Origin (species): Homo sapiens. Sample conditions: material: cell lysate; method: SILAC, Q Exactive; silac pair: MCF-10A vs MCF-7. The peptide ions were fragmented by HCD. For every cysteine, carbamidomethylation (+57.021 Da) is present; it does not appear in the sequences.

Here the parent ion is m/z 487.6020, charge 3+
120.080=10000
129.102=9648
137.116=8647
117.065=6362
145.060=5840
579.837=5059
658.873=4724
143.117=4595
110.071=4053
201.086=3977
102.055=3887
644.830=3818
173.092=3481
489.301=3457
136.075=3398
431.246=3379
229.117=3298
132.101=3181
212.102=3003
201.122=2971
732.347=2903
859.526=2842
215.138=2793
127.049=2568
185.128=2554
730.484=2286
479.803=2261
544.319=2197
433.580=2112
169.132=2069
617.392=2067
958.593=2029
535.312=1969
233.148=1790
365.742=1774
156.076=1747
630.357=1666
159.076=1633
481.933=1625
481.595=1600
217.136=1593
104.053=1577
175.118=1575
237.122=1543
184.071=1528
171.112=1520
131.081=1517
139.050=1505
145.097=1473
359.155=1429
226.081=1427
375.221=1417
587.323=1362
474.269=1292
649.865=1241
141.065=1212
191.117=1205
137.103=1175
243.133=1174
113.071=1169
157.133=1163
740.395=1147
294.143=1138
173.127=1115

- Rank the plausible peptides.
  1. GSGTAEVELKKGATL: 99%

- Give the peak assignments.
  a(2) at 117.07, b(2) at 145.06, y(11)²⁺ at 579.84, y(13)²⁺ at 658.87, imm E at 102.06, y(5) at 489.30, y(1) at 132.10, y(8) at 859.53, y(2)-H2O at 215.14, b(2)-H2O at 127.05, y(7) at 730.48, y(9)²⁺ at 479.80, y(10)²⁺ at 544.32, y(6) at 617.39, y(9) at 958.59, y(10)-H2O²⁺ at 535.31, y(2) at 233.15, y(7)²⁺ at 365.74, y(12)²⁺ at 630.36, parent-NH3³⁺ at 481.93, parent-H2O³⁺ at 481.60, b(3)-H2O at 184.07, internal GTAE at 359.16, y(13)-H2O²⁺ at 649.87

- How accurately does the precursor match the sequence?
  The calculated m/z comes out at 487.6034, for an error of -2.8 ppm.

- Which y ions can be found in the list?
  y1, y2, y5, y6, y7, y8, y9, y10, y11, y12 and y13.

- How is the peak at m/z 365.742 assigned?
  Peak m/z 365.742 -> y(7)²⁺: the last 7 residues (LKKGATL), charge 2+.

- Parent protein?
  Pyruvate kinase PKM (PKM, P14618), residues 126 to 140.